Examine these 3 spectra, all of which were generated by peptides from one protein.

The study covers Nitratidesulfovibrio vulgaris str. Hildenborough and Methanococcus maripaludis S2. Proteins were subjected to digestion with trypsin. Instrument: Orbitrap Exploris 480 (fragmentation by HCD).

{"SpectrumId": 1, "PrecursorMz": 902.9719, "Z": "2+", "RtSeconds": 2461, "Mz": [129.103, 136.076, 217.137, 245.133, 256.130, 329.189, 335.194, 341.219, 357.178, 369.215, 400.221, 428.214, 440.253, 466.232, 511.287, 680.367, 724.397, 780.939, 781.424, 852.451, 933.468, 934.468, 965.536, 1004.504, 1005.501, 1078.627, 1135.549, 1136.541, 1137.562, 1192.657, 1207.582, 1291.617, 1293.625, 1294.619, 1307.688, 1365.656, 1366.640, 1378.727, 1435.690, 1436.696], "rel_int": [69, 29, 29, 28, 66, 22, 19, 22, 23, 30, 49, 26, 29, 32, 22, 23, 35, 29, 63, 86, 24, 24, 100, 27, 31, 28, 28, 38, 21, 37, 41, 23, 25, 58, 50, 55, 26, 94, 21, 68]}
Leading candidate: AANGIADNLLATTIMSTK (90%)
Fragment assignments: {"335.19": "y3", "466.23": "y4", "680.37": "y6", "781.42": "y7", "852.45": "y8", "965.54": "y9", "1078.63": "y10", "1192.66": "y11", "1307.69": "y12", "1378.73": "y13", "129.10": "y1-H2O", "341.22": "internal NLL", "357.18": "internal GIAD"}
Likely co-fragmented peptide: SPAIAASAMATVDELSGGR, charge 2, m/z 902.45; its peaks: b3 256.13, b4 369.22, b5 440.25, b6 511.29, y9 933.47, y10 1004.50, y11 1135.55, y15 1435.69

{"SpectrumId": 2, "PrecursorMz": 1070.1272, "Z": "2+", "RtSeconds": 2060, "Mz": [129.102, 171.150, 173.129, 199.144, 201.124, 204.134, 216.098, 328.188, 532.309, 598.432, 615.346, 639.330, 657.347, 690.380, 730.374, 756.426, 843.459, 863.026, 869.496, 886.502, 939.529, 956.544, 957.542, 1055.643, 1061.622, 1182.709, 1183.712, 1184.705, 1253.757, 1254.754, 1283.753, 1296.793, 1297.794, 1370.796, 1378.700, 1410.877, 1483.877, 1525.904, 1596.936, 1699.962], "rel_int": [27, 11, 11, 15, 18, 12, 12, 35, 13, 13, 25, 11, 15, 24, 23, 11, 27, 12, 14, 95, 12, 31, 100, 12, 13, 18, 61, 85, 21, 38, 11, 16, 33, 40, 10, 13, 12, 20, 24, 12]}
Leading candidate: SLSQKADLLILAPVSANTLGK (99%)
Fragment assignments: {"204.13": "y2", "532.31": "y5", "690.38": "y7", "886.50": "y9", "957.54": "y10", "1183.71": "y12", "1296.79": "y13", "201.12": "b2", "615.35": "b6", "730.37": "b7", "843.46": "b8", "956.54": "b9", "1182.71": "b11", "1253.76": "b12", "129.10": "y1-H2O", "173.13": "a2", "1061.62": "precursor-NH3 2+", "216.10": "internal SQ"}
Likely co-fragmented peptide: VVEISEISVEEIQSPILKK, charge 2, m/z 1070.61; its peaks: b2 199.14, b3 328.19, y5 598.43, b6 657.35, y9 1055.64, y11 1283.75, y12 1370.80, y13 1483.88, y15 1699.96

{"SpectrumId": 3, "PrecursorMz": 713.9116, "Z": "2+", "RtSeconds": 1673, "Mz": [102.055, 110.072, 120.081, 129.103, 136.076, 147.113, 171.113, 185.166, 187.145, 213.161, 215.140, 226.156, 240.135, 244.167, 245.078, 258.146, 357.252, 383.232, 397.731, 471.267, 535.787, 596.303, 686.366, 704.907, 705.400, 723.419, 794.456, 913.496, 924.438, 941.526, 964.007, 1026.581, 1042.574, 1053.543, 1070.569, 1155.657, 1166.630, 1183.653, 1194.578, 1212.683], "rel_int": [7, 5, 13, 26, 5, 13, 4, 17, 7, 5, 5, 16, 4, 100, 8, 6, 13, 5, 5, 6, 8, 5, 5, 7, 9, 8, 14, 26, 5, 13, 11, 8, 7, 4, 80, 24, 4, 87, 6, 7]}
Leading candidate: RPVQIEAFELPK (99%)
Fragment assignments: {"147.11": "y1", "244.17": "y2", "357.25": "y3", "723.42": "b6", "794.46": "b7", "397.73": "b7 2+", "941.53": "b8", "471.27": "b8 2+", "1070.57": "b9", "535.79": "b9 2+", "1183.65": "b10", "129.10": "y1-H2O", "226.16": "y2-H2O", "1155.66": "y10-H2O", "1053.54": "b9-NH3", "1166.63": "b10-NH3", "1042.57": "a9", "704.91": "precursor-H2O 2+", "705.40": "precursor-NH3 2+", "102.06": "Imm-E", "120.08": "Imm-F"}

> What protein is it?
Flavoprotein domain-containing protein (MMP0204, Q6M0R5, Methanococcus maripaludis).

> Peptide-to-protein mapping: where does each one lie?
RPVQIEAFELPK (57-68), SLSQKADLLILAPVSANTLGK (76-96), AANGIADNLLATTIMSTK (97-114).

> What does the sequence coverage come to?
The covered part amounts to 51 of 176 residues (29%).